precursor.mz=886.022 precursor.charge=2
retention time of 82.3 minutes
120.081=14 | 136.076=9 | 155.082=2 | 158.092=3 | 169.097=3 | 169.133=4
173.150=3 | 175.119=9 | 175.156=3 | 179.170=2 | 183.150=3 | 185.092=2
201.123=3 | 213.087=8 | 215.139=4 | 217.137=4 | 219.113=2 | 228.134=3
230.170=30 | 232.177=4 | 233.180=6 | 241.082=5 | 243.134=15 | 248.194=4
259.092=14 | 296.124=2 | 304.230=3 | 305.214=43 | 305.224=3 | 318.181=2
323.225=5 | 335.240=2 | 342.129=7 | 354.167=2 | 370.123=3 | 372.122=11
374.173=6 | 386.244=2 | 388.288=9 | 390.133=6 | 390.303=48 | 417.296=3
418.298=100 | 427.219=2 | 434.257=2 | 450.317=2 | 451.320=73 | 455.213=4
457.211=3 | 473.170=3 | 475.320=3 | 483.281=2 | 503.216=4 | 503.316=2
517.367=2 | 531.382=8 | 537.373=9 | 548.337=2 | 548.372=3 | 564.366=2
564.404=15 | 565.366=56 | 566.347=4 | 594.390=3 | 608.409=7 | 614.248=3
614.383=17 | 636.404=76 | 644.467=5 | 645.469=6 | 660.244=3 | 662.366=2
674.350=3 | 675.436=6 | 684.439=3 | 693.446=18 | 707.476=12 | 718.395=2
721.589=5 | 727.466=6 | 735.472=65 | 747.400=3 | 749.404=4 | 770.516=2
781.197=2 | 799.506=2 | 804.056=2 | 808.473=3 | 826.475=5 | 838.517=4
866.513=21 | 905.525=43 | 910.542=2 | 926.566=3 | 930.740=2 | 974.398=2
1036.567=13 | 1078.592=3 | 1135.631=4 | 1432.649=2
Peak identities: 451.320 -> y(1) +K[TMTpro], 564.404 -> y(2) +L, 693.446 -> y(3) +E, 808.473 -> y(4) +D, 905.525 -> y(5) +P, 1036.567 -> y(6) +M, 1135.631 -> y(7) +V, 418.298 -> b(1) +[TMTpro]-L, 565.366 -> b(2) +F, 636.404 -> b(3) +A, 735.472 -> b(4) +V, 866.513 -> b(5) +M, 1078.592 -> b(7) +PD, 675.436 -> y(3)-H2O, 390.303 -> a(1), 537.373 -> a(2), 608.409 -> a(3), 707.476 -> a(4), 838.517 -> a(5), 185.092 -> PD-CO internal, 213.087 -> PD internal, 215.139 -> EL-CO internal, 219.113 -> FA internal, 243.134 -> EL internal, 318.181 -> FAV internal, 342.129 -> PDE internal, 455.213 -> PDEL internal, 473.170 -> MPDE internal, 120.081 -> F immonium, 305.214 -> cleaved tag
Proposed sequence: [TMTpro]-LFAVMPDELK[TMTpro]
ID confidence: 99%
Calculated mass: 1770.0247 Da | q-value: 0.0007 | Observed mass: 1770.029 Da | Residues whose order the peaks leave open: none

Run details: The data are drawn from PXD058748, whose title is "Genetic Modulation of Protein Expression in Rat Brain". Taxon: Rattus norvegicus. The sample: material: whole brain. Proteins were digested with trypsin. Instrument and fragmentation method: Orbitrap Fusion, HCD.